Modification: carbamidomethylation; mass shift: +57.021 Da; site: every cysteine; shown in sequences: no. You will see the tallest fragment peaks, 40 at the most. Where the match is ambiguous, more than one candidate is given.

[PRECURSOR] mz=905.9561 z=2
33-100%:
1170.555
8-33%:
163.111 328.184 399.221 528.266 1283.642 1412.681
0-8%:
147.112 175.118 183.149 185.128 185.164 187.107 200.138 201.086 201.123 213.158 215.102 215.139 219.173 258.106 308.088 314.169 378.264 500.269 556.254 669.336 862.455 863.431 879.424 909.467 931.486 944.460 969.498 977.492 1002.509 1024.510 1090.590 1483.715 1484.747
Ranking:
1) DVLAEIPEQFLSYMR: 99%
Explained intensity: 81%
Backbone bonds with an ion: 9 of 14
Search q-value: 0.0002
Source protein: Copine-8 (CPNE8, Q86YQ8)
Residues: 526-540
Measured neutral mass: 1809.898 Da
Residues the ladder does not order: D1-V2, P7-E8, Q9-F10, S12-M14
Interpreted peaks:
175.118: y1
185.128: LA internal
185.164: VL-CO internal
187.107: a2
201.086: AE internal
201.123: LS internal
213.158: VL internal
215.102: b2
258.106: EQ internal
314.169: LAE internal
328.184: b3
399.221: b4
500.269: a5
528.266: b5
556.254: y4
669.336: y5
944.460: y7
977.492: b9-H2O
1170.555: y9
1283.642: y10
1412.681: y11
1483.715: y12

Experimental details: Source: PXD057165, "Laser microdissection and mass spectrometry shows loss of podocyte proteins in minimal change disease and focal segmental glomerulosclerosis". The sample was prepared from Homo sapiens. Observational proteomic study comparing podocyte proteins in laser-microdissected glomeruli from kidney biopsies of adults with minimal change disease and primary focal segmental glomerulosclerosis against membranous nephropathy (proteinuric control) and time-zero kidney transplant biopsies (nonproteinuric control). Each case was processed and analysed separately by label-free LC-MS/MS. Enzyme used for proteolysis: trypsin. Mass spectrometer: Q Exactive.